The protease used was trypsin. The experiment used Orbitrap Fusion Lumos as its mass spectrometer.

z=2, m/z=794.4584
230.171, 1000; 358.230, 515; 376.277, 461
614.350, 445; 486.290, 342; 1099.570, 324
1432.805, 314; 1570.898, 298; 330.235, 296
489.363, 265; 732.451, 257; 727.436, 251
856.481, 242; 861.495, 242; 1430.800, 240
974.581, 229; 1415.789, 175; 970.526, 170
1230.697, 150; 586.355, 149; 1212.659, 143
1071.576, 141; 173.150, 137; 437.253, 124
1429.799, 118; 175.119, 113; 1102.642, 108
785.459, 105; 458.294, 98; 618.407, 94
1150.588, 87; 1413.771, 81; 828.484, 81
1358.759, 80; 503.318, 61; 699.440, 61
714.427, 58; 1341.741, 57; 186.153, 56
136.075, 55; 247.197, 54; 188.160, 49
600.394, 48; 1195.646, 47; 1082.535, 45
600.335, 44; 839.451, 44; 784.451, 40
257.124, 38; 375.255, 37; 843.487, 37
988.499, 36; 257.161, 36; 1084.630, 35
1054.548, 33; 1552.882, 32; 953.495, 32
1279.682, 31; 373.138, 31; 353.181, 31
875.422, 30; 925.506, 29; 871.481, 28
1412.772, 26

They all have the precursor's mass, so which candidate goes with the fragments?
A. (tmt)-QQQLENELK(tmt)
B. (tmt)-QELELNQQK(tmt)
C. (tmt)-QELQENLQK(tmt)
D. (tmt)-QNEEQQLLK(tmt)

Best fit: A
Compare the matched b and y ions: 16 for A, 4 for B, 4 for C and 6 for D.

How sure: very high
Matched peaks: tag ion (230.171), QQ internal (257.124), a1 (330.235), b1 (358.230), ENE internal (373.138), y1 (376.277), a2 (458.294), b2 (486.290), y2 (489.363), a3 (586.355), y3-18 (600.394), b3 (614.350), y3 (618.407), a4 (699.440), b4 (727.436), y4 (732.451), p-18(2+) (785.459), a5 (828.484), b5-17 (839.451), y5-18 (843.487), b5 (856.481), y5 (861.495), b6-17 (953.495), b6 (970.526), y6 (974.581), a7 (1071.576), b7-17 (1082.535), y7-18 (1084.630), b7 (1099.570), y7 (1102.642), b8 (1212.659), y8 (1230.697)